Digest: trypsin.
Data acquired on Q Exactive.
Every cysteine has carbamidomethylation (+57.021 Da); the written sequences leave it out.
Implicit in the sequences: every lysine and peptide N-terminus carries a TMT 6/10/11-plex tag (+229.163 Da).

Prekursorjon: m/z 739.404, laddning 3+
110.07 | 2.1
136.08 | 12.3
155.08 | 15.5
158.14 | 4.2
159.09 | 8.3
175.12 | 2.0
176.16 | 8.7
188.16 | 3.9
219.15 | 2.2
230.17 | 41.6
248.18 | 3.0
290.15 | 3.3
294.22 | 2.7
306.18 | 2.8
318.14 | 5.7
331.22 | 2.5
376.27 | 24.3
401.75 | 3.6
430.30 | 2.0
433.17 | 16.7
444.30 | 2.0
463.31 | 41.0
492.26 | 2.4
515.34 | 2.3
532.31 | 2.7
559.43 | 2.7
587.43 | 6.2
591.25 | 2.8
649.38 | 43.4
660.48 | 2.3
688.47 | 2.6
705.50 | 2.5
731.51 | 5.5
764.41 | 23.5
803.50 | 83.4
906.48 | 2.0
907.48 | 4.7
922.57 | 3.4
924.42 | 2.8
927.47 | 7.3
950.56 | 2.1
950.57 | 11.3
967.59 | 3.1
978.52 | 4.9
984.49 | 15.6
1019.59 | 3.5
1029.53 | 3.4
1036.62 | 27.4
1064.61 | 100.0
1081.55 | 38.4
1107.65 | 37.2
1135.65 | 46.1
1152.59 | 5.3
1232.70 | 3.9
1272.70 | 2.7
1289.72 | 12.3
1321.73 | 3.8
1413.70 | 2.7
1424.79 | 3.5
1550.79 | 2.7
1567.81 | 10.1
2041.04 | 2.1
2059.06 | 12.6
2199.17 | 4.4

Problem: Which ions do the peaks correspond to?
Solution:
136.08	Y immonium
155.08	internal PG
159.09	W immonium
230.17	cleaved tag
294.22	b(1)++
318.14	internal PGY
376.27	y(1)
433.17	internal PGYD
463.31	y(2)
559.43	a(1)
587.43	b(1)
649.38	y(3)
660.48	a(2)
688.47	b(2)
764.41	y(4)
803.50	b(3)
922.57	a(4)
927.47	y(5)
950.57	b(4)
984.49	y(6)
1036.62	a(5)
1064.61	b(5)
1081.55	y(7)
1107.65	a(6)
1135.65	b(6)
1152.59	y(8)
1232.70	b(7)
1272.70	b(8)-NH3
1289.72	b(8)
1413.70	y(10)
1550.79	b(10)-NH3
1567.81	b(10)

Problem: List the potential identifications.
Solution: KTDFNAPGYDWSK
Est. probability: 0.99

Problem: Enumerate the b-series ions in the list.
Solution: b1, b2, b3, b4, b5, b6, b7, b8 and b10.

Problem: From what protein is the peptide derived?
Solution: GH18 domain-containing protein (NEMVEDRAFT_v1g171613, A7SKK4), residues 57 to 69.